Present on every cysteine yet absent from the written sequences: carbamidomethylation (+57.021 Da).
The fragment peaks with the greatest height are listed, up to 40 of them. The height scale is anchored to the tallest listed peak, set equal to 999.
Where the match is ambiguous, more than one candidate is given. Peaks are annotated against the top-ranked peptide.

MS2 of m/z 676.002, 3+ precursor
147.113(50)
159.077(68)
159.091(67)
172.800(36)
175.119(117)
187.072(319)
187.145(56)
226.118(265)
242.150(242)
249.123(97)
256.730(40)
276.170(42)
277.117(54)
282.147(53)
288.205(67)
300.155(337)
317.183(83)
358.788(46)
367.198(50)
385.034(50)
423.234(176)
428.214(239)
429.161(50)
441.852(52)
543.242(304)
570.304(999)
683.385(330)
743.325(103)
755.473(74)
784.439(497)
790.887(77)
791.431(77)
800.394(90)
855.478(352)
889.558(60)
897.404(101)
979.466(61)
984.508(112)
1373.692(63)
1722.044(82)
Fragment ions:
  159.077 a2
  175.119 y1
  187.072 b2
  226.118 int. QP
  242.150 int. LQ
  249.123 int. FT
  276.170 y2
  282.147 b3-H2O
  300.155 b3
  423.234 y3
  428.214 b4
  543.242 int. PQTTD
  570.304 y4
  683.385 y5
  784.439 y6
  790.887 y14-NH3^2
  855.478 y7
  984.508 y8
Sequence: DALQPQTTDAEATIFFTR as its M+1 isotope
Confidence: 90%
PTMs: none; Elemental formula: C89H137N23O31; Explained intensity: 77%; Taxon: Homo sapiens; Stretches of unproven order: D1-A2, P5-A10

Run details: Species: Homo sapiens. The sample: run type: fraction series; strain: MHCC97H; material: cells; health: hepatocellular carcinoma; method: Q Exactive, data-dependent LC-MS/MS; fraction: fraction 4. Fragmentation mode: HCD.